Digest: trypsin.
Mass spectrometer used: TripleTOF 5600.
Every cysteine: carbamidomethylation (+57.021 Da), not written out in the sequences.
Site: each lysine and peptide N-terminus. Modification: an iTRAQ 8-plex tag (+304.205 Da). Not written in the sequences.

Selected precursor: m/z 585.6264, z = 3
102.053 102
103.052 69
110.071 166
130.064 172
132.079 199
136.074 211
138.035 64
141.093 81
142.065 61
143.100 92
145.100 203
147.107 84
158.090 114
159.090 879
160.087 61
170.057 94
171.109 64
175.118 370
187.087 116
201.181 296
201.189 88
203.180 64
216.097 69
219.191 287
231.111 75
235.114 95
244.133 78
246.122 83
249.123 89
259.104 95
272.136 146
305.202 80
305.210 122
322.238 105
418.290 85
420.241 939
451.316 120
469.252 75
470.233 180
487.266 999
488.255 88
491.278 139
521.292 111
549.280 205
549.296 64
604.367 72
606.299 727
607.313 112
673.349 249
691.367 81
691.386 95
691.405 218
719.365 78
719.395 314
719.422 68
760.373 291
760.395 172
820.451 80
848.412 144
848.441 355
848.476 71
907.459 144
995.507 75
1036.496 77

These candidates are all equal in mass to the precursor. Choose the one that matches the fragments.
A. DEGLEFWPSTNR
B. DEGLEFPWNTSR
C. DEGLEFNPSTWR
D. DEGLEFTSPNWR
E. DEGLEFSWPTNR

Best fit: E
Series b and y, matched ions: 10 for A, 10 for B, 10 for C, 10 for D and 13 for E.

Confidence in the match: 99%
Matched peaks: 175.118: y1, 487.266: y4, 244.133: y4^2, 673.349: y5, 760.373: y6, 907.459: y7, 1036.496: y8, 420.241: b1, 549.280: b2, 606.299: b3, 719.395: b4, 848.441: b5, 995.507: b6, 158.090: y1-17, 272.136: y2-17, 469.252: y4-18, 470.233: y4-17, 521.292: a2, 159.090: imm. W